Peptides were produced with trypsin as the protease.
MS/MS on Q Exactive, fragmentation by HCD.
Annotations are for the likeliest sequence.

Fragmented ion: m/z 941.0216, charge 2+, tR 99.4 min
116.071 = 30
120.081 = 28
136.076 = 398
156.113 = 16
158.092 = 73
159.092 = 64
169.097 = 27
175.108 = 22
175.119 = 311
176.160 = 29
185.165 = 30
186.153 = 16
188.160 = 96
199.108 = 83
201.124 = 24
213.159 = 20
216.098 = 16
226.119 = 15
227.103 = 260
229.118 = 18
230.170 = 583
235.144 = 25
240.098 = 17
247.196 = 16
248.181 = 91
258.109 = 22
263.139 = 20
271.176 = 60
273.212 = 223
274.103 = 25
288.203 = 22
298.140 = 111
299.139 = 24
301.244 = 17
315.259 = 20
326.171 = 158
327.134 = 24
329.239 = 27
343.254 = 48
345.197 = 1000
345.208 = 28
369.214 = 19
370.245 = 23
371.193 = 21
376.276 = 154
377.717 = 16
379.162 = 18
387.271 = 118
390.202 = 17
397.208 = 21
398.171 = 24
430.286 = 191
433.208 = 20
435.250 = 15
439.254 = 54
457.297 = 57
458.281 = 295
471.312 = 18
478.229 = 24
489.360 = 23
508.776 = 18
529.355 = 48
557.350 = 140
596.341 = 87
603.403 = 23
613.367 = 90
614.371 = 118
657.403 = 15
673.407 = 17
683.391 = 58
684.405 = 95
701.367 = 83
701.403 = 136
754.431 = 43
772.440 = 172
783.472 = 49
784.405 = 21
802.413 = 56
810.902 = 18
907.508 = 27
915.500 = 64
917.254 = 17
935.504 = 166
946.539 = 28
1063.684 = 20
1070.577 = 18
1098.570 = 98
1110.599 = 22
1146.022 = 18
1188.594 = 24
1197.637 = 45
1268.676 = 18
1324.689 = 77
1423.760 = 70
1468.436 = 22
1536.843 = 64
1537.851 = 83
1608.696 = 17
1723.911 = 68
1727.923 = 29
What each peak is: y1 +R = 175.12; y2 +L = 288.20; y3 +V = 387.27; y5 +PE = 613.37; y6 +A = 684.41; y7 +V = 783.47; y8 +Y = 946.54; y12 = 1324.69; y13 +V = 1423.76; y14 +I = 1536.84; b1 +(tmt)-D = 345.20; b2 +I = 458.28; b3 +V = 557.35; b4 +G = 614.37; b5 +S = 701.40; b6 +A = 772.44; b7 +Y = 935.50; b8 +Y = 1098.57; b9 +V = 1197.64; b10 +A = 1268.68; y1-NH3 = 158.09; y2-NH3 = 271.18; y3-NH3 = 370.25; y5-NH3 = 596.34; b5-H2O = 683.39; b6-H2O = 754.43; a2 = 430.29; a3 = 529.36; a5 = 673.41; a7 = 907.51; a8 = 1070.58; int(AP) = 169.10; int(IV-CO) = 185.17; int(PE-CO) = 199.11; int(EV-CO) = 201.12; int(IV) = 213.16; int(GSA) = 216.10; int(PE) = 227.10; int(EV) = 229.12; int(YV-CO) = 235.14; int(YV) = 263.14; int(APE) = 298.14; int(YY-CO) = 299.14; int(PEV) = 326.17; int(YY) = 327.13; int(GSAY) = 379.16; int(VAPE) = 397.21; int(AYY) = 398.17; int(PEVL) = 439.25; Y immonium = 136.08; whole tag = 230.17; y14 isotope = 1537.85
ID: (tmt)-DIVGSAYYVAPEVLR
Confidence: secure
PTMs: a TMT 6/10/11-plex tag on the N-terminus
Theoretical neutral mass: 1880.0247 Da
Backbone bonds with an ion: 13 of 14
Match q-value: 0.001
Residues whose order the peaks leave open: P11-E12